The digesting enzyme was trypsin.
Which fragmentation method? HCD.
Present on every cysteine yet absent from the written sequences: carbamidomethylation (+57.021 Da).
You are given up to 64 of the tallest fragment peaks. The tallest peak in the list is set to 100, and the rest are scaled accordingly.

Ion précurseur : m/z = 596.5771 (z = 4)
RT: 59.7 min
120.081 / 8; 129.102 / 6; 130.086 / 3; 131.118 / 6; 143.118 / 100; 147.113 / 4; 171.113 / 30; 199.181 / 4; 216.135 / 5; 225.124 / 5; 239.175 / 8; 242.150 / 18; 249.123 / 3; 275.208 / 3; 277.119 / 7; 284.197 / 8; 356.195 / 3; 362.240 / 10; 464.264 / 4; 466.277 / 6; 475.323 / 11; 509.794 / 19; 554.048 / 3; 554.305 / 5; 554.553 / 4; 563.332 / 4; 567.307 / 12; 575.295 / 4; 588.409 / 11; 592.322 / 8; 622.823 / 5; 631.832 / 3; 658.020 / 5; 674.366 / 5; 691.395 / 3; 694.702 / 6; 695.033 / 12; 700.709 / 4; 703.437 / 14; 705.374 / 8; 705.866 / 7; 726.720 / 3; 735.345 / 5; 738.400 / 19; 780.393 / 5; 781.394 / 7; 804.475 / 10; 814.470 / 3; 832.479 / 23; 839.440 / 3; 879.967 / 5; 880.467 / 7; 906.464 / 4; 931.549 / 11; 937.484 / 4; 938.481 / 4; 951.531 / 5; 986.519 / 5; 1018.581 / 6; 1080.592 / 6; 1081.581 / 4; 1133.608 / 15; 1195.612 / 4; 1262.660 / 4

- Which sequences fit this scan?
  GLLQNVHLVFEN[+0.9840]SVEDILSKK
Chance of being right: 0.99

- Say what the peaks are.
  y1 +K 147.113 | y2 +K 275.208 | y3 +S 362.240 | y4 +L 475.323 | y5 +I 588.409 | y6 +D 703.437 | y7 +E 832.479 | y8 +V 931.549 | y8(2+) 466.277 | y9 +S 1018.581 | y9(2+) 509.794 | y10 +N[+0.9840] 1133.608 | y10(2+) 567.307 | y11 +E 1262.660 | y11(2+) 631.832 | y15(2+) 879.967 | y17(2+) +NV 986.519 | y17(3+) 658.020 | y18(3+) +Q 700.709 | y19(3+) +L 738.400 | y19(4+) 554.048 | b2 +GL 171.113 | b3 +L 284.197 | y1-H2O 129.102 | y1-NH3 130.086 | y7-H2O 814.470 | y11-H2O(2+) 622.823 | a2 143.118 | p-NH3(4+) 592.322 | internal SK 216.135 | internal LQ 242.150 | internal FE-CO 249.123 | internal FE 277.119 | internal LQN 356.195 | internal NVHL 464.264 | imm. F 120.081 | y15(2+) 13C 880.467